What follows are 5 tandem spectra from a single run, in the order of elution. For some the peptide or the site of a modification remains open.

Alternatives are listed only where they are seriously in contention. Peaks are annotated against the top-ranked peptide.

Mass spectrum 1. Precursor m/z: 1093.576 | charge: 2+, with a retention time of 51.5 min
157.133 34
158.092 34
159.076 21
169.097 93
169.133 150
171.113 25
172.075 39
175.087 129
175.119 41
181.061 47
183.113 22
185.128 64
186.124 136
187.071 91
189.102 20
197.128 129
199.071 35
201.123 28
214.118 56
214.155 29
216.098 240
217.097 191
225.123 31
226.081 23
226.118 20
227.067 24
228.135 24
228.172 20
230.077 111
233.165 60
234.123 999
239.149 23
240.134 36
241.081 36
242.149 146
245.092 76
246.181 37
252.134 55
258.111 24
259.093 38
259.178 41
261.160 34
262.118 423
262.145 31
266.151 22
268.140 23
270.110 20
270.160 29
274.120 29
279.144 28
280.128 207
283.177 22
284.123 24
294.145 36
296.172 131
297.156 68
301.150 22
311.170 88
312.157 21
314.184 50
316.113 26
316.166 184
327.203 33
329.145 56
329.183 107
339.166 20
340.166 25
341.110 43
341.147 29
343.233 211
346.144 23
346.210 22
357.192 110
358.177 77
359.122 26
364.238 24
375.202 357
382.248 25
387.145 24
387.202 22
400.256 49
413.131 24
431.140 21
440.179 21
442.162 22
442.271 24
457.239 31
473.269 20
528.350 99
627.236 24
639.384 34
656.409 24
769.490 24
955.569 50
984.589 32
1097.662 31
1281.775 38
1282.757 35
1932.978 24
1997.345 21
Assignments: 228.172 (y2-H2O); 234.123 (a2); 242.149 (int LAG); 245.092 (b2-NH3); 246.181 (y2); 258.111 (int AGE); 262.118 (b2); 311.170 (int ISQ-H2O); 316.113 (int GEE); 327.203 (int NVI); 329.145 (int DNV); 329.183 (int ISQ); 341.110 (int EDN-H2O); 343.233 (y3); 357.192 (b3-H2O); 358.177 (b3-NH3); 359.122 (int EDN); 375.202 (b3); 382.248 (int K(+57.02)PV); 431.140 (int GEED); 457.239 (int SQIQ); 528.350 (y4); 639.384 (y5-NH3); 656.409 (y5); 769.490 (y6); 984.589 (y8); 1097.662 (y9)
Ranking: {"NFLAGEEDNVISQIQK(+57.02)PVK": "70%"}

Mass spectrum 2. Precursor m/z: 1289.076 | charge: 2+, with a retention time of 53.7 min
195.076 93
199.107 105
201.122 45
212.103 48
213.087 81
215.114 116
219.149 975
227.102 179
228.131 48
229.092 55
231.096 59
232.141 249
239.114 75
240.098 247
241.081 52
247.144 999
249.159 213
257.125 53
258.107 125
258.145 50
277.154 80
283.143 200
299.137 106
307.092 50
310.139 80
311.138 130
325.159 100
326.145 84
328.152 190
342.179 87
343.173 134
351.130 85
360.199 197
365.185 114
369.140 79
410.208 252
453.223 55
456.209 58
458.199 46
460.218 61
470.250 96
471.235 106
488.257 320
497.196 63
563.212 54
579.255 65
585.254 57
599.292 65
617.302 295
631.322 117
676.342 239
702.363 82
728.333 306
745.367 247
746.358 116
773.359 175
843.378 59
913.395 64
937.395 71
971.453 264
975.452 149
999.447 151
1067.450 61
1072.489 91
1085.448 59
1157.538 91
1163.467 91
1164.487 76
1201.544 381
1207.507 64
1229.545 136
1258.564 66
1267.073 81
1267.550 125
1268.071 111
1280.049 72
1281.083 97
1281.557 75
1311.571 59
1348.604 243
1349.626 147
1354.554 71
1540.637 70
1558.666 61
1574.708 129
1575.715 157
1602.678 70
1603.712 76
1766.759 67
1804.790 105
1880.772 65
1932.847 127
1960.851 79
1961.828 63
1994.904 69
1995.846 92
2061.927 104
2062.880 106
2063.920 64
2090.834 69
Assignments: none
Ranking: no peptide assigned

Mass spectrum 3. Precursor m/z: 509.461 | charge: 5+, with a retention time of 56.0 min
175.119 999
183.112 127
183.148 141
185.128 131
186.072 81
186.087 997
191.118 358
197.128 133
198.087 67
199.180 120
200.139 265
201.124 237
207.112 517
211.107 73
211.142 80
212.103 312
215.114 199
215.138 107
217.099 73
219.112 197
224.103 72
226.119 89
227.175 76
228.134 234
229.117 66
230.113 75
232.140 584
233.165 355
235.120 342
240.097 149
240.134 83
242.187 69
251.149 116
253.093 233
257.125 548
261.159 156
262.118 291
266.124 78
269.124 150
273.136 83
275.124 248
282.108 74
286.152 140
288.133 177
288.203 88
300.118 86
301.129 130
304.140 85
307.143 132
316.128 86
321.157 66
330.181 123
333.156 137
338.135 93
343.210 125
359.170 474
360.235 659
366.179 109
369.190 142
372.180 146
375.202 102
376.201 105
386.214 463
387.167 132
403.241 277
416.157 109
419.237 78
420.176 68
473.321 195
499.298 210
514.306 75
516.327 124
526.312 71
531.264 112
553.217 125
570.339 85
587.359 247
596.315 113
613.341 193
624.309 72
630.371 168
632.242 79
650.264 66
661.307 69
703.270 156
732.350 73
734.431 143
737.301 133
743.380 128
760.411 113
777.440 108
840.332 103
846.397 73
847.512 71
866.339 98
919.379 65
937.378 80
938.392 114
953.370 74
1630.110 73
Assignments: none
Ranking: none found

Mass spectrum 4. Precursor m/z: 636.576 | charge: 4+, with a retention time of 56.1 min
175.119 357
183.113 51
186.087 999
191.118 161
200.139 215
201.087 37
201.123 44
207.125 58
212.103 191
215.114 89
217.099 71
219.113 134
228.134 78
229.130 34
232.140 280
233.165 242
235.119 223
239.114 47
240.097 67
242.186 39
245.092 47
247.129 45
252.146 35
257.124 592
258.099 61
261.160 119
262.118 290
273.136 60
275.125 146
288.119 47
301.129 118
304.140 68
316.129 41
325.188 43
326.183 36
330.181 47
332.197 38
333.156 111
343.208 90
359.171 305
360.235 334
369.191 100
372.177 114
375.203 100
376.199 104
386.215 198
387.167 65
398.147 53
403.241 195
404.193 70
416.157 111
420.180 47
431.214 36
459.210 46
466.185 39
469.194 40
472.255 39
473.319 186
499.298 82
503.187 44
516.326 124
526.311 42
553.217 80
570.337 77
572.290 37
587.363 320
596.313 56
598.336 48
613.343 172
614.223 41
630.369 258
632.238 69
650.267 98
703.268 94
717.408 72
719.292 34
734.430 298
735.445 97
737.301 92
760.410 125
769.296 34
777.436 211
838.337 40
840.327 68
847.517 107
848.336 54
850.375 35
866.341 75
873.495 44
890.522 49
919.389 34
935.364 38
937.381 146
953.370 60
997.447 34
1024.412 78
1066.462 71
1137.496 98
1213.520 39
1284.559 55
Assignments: 175.119 (y1); 186.087 (b2); 215.114 (y2-NH3); 229.130 (a3); 232.140 (y2); 239.114 (b3-H2O); 240.097 (b3-NH3); 257.124 (b3); 288.119 (int SEA); 332.197 (int AFL); 333.156 (int NAF); 372.177 (int PHH); 375.203 (int LFN); 376.199 (a4); 386.215 (y3-NH3); 387.167 (b4-NH3); 403.241 (y3); 404.193 (b4); 416.157 (int HYD); 459.210 (int SPHH); 499.298 (y4-NH3); 503.187 (int HYDS); 516.326 (y4); 553.217 (int HHYD); 613.343 (y5-NH3); 630.369 (y5); 650.267 (int PHHYD); 737.301 (int PHHYDS); 760.410 (y6-NH3); 777.436 (y6); 873.495 (y7-NH3); 890.522 (y7)
Ranking: {"ANAFLSPHHYDSEAILFNIK(+43.01)GR": "40%"}

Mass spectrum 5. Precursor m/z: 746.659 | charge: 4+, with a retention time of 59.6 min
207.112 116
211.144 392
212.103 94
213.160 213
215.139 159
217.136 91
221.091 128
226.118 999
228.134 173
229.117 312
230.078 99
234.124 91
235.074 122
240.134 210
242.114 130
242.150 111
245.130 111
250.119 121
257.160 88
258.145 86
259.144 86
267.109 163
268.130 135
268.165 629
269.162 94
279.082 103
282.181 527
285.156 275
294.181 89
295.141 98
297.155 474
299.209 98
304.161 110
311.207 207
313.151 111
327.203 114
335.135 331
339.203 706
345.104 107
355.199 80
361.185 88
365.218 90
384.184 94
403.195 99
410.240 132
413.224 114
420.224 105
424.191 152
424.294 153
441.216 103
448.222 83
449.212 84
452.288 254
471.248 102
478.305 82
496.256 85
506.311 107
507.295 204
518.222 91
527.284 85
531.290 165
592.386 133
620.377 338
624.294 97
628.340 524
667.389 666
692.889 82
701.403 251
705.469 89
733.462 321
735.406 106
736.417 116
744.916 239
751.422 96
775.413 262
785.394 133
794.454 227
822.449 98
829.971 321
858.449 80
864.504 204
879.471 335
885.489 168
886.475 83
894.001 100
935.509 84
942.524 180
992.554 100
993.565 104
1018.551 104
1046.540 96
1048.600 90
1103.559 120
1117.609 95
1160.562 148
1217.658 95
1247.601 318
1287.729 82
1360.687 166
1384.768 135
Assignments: 211.144 (b2); 226.118 (int GAP); 240.134 (int APA); 242.114 (int SPG); 242.150 (int LGA); 258.145 (int AVS); 268.165 (int PLG); 282.181 (int PAL); 295.141 (int SPQ-H2O); 297.155 (int PQA); 304.161 (y2); 313.151 (int SPQ); 339.203 (int PLGA); 355.199 (int AVSP); 413.224 (int PALM); 424.191 (y3-NH3); 424.294 (a5); 441.216 (y3); 452.288 (b5); 507.295 (int PLGAPA); 592.386 (a7); 620.377 (b7); 667.389 (y5); 692.889 (y12-NH3++); 701.403 (y12++); 705.469 (a8); 733.462 (b8); 744.916 (y13++); 794.454 (y14++); 829.971 (y15++); 864.504 (b9); 879.471 (y7); 885.489 (y16-NH3++); 894.001 (y16++); 942.524 (y17++); 1018.551 (y8-NH3); 1117.609 (y9-NH3); 1287.729 (y11-NH3); 1384.768 (y12-NH3)
Ranking: {"LPLGAPALMM(+15.99)SPQAVSPGLVRPDLLHER at M+2": "85%", "LPLGAPALM(+15.99)MSPQAVSPGLVRPDLLHER at M+2": "15%"}
Same sequence; the site is what is uncertain.
Intensity explained: 54% | Cleavages seen: 15 of 27 | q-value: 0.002

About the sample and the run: The digest was prepared with trypsin. Tandem mass spectra were obtained by HCD.